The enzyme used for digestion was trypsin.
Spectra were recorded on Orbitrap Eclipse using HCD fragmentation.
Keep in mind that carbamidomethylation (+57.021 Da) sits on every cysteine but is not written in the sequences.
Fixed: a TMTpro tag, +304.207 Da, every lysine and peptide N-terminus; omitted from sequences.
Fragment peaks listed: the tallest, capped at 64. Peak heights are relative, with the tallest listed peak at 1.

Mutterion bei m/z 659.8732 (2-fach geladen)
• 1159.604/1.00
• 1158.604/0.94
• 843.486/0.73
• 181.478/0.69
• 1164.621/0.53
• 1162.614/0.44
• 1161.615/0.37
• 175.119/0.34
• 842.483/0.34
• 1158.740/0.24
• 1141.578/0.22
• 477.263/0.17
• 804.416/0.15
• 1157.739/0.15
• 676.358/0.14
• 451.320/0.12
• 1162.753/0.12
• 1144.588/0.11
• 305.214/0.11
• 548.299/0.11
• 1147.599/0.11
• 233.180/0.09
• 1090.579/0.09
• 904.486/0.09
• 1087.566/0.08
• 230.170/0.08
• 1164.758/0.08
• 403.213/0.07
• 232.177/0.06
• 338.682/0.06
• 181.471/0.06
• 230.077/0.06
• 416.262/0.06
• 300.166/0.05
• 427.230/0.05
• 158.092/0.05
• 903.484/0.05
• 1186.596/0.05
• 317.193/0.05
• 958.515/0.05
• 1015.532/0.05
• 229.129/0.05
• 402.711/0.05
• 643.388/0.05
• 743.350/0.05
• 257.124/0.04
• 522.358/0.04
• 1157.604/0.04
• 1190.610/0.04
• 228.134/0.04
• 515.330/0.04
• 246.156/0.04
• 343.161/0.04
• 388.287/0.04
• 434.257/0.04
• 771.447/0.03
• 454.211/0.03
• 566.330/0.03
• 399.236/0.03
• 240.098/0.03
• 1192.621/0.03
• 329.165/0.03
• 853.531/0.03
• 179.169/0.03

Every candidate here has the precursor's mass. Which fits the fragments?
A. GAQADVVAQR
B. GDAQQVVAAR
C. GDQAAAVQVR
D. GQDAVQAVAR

Option B, GDAQQVVAAR.

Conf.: 99%
Fragment annotation:
175.119 → y1
246.156 → y2
317.193 → y3
416.262 → y4
515.330 → y5
643.388 → y6
771.447 → y7
842.483 → y8
477.263 → b2
548.299 → b3
676.358 → b4
804.416 → b5
903.484 → b6
158.092 → y1-NH3
229.129 → y2-NH3
300.166 → y3-NH3
399.236 → y4-NH3
305.214 → cleaved tag